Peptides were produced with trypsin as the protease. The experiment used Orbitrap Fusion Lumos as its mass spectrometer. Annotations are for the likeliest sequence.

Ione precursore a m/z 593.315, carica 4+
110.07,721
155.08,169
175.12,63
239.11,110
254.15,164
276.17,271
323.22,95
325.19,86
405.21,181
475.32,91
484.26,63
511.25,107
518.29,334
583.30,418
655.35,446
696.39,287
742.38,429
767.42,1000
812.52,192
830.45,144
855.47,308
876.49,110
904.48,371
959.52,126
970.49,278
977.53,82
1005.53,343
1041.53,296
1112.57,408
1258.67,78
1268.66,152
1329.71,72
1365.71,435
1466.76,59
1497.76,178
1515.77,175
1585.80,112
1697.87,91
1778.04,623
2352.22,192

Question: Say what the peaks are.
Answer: 175.12 y1 +R; 276.17 y2 +T; 405.21 y3 +E; 518.29 y4 +I; 655.35 y5 +H; 742.38 y6 +S; 855.47 y7 +L; 970.49 y8 +D; 1041.53 y9 +A; 1112.57 y10 +A; 1268.66 y12 +GV; 1365.71 y13 +P; 1466.76 y14 +T; 583.30 b2 +[TMTpro]-YD; 696.39 b3 +I; 767.42 b4 +A; 904.48 b5 +H; 1005.53 b6 +T; 1258.67 b9 +PGV; 1329.71 b10 +A; 1515.77 b12 +AD; 1585.80 y15-H2O; 1497.76 b12-H2O; 1697.87 b14-H2O; 876.49 a5; 977.53 a6; 155.08 int PG; 239.11 int HT; 254.15 int PGV; 325.19 int PGVA; 511.25 int PGVAAD; 110.07 immonium H

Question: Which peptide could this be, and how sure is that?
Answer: [TMTpro]-YDIAHTPGVAADLSHIETR, 99%

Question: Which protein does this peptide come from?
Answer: Malate dehydrogenase, mitochondrial (Mdh2, P08249), residues 56 to 74.

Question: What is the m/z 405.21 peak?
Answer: Ion y3 is the peak at m/z 405.21: the last 3 residues (ETR), charge 1+.

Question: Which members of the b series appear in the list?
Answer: b2, b3, b4, b5, b6, b9, b10 and b12.

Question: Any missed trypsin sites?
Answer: No missed sites.